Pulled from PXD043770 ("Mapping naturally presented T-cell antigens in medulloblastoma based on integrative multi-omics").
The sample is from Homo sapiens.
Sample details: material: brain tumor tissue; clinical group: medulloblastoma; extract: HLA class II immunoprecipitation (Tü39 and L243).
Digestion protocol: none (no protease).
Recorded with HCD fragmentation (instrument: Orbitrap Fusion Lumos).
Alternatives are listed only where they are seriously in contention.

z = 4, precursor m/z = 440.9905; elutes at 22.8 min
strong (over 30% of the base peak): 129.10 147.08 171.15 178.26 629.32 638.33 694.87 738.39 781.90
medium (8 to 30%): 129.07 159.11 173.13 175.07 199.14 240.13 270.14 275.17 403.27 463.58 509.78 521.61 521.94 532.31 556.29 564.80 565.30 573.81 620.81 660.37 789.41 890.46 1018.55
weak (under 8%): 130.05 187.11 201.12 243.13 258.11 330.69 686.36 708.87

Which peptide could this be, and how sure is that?
VVSSIEQKTEGAEKKQ - 0.99

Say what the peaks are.
129.07: y1-H2O, 130.05: y1-NH3, 147.08: y1, 159.11: int(VS-CO), 171.15: a2, 173.13: int(SI-CO), 175.07: int(SS), 187.11: int(VS), 199.14: b2, 201.12: int(SI), 243.13: int(IE), 258.11: int(EQ), 275.17: y2, 330.69: y6^2, 403.27: y3, 463.58: y12^3, 509.78: y9^2, 521.61: y14^3, 521.94: y14^3 isotope, 532.31: y4, 564.80: y10-H2O^2, 565.30: y10-NH3^2, 573.81: y10^2, 629.32: y11-H2O^2, 638.33: y11^2, 660.37: y6, 686.36: y12-NH3^2, 694.87: y12^2, 738.39: y13^2, 781.90: y14^2, 789.41: y7, 890.46: y8, 1018.55: y9

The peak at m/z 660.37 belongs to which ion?
m/z 660.37, ion y6, the last 6 residues (GAEKKQ), charge 1+.